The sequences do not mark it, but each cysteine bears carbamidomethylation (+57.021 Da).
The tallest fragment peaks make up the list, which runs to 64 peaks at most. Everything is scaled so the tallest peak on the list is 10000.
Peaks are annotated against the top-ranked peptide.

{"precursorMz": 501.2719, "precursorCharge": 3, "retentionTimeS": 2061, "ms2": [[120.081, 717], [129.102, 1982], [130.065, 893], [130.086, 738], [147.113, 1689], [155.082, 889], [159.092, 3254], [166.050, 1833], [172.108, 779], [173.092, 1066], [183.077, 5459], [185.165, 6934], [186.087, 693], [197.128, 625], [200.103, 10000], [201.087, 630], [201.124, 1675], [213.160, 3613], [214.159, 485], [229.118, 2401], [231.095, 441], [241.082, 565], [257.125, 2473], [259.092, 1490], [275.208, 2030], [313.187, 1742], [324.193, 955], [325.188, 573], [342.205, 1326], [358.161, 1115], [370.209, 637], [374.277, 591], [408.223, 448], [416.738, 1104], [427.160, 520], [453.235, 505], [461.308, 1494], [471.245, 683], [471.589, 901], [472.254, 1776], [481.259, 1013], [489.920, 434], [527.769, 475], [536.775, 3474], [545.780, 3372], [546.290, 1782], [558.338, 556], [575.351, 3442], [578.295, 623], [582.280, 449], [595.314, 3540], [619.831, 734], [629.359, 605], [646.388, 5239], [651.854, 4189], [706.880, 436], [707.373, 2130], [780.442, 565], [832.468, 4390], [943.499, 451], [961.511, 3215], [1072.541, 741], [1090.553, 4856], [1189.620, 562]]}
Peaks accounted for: 147.11 y1+ +K | 275.21 y2+ +K | 374.28 y3+ +V | 461.31 y4+ +S | 575.35 y5+ +N | 646.39 y6+ +A | 832.47 y7+ +W | 416.74 y7++ | 961.51 y8+ +E | 481.26 y8++ | 1090.55 y9+ +E | 545.78 y9++ | 1189.62 y10+ +V | 595.31 y10++ | 651.85 y11++ +L | 200.10 b2+ +AQ | 313.19 b3+ +L | 129.10 y1-H2O+ | 130.09 y1-NH3+ | 629.36 y6-NH3+ | 408.22 y7-NH3++ | 943.50 y8-H2O+ | 472.25 y8-H2O++ | 1072.54 y9-H2O+ | 536.78 y9-H2O++ | 706.88 y12-H2O++ | 707.37 y12-NH3++ | 183.08 b2-NH3+ | 172.11 a2+ | 185.17 int(LV-CO) | 186.09 int(AN) | 201.12 int(VE-CO) | 213.16 int(LV) | 229.12 int(VE) | 241.08 int(EE-H2O) | 259.09 int(EE) | 324.19 int(LVE-H2O) | 342.21 int(LVE) | 358.16 int(VEE) | 471.25 int(LVEE) | 159.09 immonium W
Match: AQLVEEWANSVKK
Est. probability: 99%
Competing matches: none close
Modified residues: none | Matched intensity: 84% | Bond coverage: 11 of 12 | Neutral mass: 1500.794 Da

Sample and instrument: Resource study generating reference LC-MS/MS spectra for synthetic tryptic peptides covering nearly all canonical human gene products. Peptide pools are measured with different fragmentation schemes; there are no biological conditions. The sample: run type: standard. The peptide ions were fragmented by HCD. Material: synthetic peptides.